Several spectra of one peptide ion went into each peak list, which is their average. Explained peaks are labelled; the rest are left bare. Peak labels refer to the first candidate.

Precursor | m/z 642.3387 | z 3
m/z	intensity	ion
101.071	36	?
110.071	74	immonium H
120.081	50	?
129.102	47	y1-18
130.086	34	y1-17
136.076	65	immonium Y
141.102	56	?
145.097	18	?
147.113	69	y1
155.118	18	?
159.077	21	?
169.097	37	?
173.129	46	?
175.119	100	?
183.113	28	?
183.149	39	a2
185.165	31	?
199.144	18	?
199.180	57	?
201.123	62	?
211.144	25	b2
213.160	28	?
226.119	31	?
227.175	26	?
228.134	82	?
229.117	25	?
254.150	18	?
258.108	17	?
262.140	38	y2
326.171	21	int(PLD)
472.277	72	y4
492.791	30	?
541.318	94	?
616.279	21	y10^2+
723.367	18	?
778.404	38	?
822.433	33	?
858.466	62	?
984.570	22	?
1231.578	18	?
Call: LPASILVHENSYQ(+0.98)PLDK
Reliability: favoured
Competing matches: LPASILVHEN(+0.98)SYQPLDK [outside chance]
Same sequence; the site is what is uncertain.
From protein: Oxygen-insensitive NADPH nitroreductase (nfsA, P17117); Protein's organism: Escherichia coli

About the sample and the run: Sample from Escherichia coli. The spectra were recorded with HCD fragmentation.